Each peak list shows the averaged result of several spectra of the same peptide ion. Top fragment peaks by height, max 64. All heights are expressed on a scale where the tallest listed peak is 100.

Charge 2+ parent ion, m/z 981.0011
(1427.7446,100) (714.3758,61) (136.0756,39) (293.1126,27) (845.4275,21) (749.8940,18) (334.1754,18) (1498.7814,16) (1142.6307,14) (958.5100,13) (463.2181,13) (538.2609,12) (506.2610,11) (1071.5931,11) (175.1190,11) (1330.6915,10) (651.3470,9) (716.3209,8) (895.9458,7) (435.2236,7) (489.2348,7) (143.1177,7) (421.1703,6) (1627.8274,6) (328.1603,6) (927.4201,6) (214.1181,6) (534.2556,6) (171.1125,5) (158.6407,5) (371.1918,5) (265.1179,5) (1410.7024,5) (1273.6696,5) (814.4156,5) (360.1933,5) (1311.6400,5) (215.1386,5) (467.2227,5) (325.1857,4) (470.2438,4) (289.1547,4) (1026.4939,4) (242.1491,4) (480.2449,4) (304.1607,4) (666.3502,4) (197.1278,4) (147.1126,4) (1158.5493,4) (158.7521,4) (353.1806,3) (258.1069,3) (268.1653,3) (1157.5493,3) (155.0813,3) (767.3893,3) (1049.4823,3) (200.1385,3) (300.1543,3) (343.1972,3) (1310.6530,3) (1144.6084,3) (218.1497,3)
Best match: GIYEAPGMALLH[+57.0215]IAYER
Estimated probability: 99%
Modified residues: carbamidomethylation on H12
Molecular formula: C89H137N23O25S
Matched intensity: 78%
Bonds covered: 15 of 16
Protein match: Argininosuccinate synthase (argG, P0A6E4)
Protein positions: 290-306
Organism: Escherichia coli
Stretches of unproven order: G1-I2
Ion assignments: 136.0756 (Imm-Y) | 143.1177 (a2) | 155.0813 (int. PG) | 171.1125 (b2) | 175.1190 (y1) | 265.1179 (int. YE-CO) | 293.1126 (int. YE) | 304.1607 (y2) | 334.1754 (b3) | 435.2236 (a4) | 463.2181 (b4) | 467.2227 (y3) | 470.2438 (int. PGMAL) | 506.2610 (a5) | 534.2556 (b5) | 538.2609 (y4) | 651.3470 (y5) | 714.3758 (y12++) | 749.8940 (y13++) | 814.4156 (y14++) | 845.4275 (y6) | 895.9458 (y15++) | 958.5100 (y7) | 1071.5931 (y8) | 1142.6307 (y9) | 1273.6696 (y10) | 1310.6530 (b12) | 1311.6400 (b12 iso1) | 1330.6915 (y11) | 1427.7446 (y12) | 1498.7814 (y13) | 1627.8274 (y14)

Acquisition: The analysed material came from Escherichia coli. The peptide ions were fragmented by HCD.